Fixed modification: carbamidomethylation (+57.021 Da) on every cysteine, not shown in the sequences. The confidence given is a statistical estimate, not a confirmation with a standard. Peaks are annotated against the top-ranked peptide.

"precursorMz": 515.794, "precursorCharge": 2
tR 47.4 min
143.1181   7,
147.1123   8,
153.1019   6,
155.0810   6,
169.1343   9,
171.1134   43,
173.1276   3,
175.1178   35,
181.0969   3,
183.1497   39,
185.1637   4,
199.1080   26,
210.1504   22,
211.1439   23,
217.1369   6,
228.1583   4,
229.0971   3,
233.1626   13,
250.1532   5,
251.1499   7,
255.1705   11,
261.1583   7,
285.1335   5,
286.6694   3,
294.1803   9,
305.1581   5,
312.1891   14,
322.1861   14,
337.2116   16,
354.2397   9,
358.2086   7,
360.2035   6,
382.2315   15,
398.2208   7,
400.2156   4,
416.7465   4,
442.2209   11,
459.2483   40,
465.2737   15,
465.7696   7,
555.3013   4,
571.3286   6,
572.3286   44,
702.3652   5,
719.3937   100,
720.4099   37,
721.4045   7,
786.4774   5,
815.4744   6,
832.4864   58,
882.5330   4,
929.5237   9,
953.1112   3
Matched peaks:
175.12,y1
322.19,y2
459.25,y3
572.33,y4
286.67,y4++
719.39,y5
360.20,y5++
832.49,y6
416.75,y6++
929.52,y7
465.27,y7++
199.11,b2
312.19,b3
305.16,y2-NH3
442.22,y3-NH3
555.30,y4-NH3
702.37,y5-NH3
181.10,b2-H2O
294.18,b3-H2O
171.11,a2
183.15,internal-PL-CO
211.14,internal-PL
251.15,internal-IH
261.16,internal-LF
285.13,internal-HF
398.22,internal-FIH
Best match: TPLFIHFR
P(correct): 99%
Molecular formula: C51H75N13O10
Intensity explained: 70%
Backbone bonds with an ion: 7 of 7
Protein match: Aminopeptidase N (ANPEP, P15144)
Location: 727-734
Taxon: Homo sapiens
Neutral mass: 1029.573 Da
Peptide ends: one end was not made by the enzyme
Residues whose order the peaks leave open: none

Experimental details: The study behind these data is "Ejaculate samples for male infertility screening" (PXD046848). The sample analysed here came from Homo sapiens. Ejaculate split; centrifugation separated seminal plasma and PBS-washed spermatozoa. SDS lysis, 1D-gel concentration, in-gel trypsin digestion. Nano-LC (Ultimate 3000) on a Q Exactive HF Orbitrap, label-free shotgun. Sample conditions: material: seminal plasma; clinical group: healthy normozoospermic fertile. Protease for the digest: trypsin. Instrument of acquisition: Q Exactive HF.